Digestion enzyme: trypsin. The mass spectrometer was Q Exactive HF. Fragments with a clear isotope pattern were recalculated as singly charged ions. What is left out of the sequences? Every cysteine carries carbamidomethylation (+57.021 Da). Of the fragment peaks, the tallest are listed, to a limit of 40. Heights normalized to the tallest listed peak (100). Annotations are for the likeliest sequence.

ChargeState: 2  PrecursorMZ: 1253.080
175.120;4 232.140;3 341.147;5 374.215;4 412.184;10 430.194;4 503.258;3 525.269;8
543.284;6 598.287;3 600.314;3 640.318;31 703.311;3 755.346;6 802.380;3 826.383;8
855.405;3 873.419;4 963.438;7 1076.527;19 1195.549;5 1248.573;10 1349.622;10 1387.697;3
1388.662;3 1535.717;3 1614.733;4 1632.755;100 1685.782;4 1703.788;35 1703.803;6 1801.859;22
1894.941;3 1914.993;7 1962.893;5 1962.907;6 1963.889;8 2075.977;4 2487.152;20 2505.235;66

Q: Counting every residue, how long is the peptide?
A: 24 residues long.

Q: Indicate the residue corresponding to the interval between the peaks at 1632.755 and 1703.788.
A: The gap equals 71.033 and corresponds to alanine (A), which has a residue mass of 71.037.

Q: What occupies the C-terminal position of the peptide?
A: R = arginine.

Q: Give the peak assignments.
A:
y1: 175.120
y2: 232.140
y4: 374.215
y5: 503.258
y6: 640.318
y7: 755.346
y8: 826.383
y9: 963.438
y10: 1076.527
y12: 1248.573
y13: 1349.622
y15: 1632.755
y16: 1703.788
y18: 1962.893
y19: 2075.977
b5: 430.194
b6: 543.284
b7: 703.311
b8: 802.380
b9: 873.419
y15-18: 1614.733
y16-18: 1685.782
b4-18: 341.147
b5-18: 412.184
b6-18: 525.269
b9-18: 855.405
y18+i: 1963.889

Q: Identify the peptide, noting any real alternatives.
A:
1. ETGAALCVAPWTGDLHADHEAAGR (99%)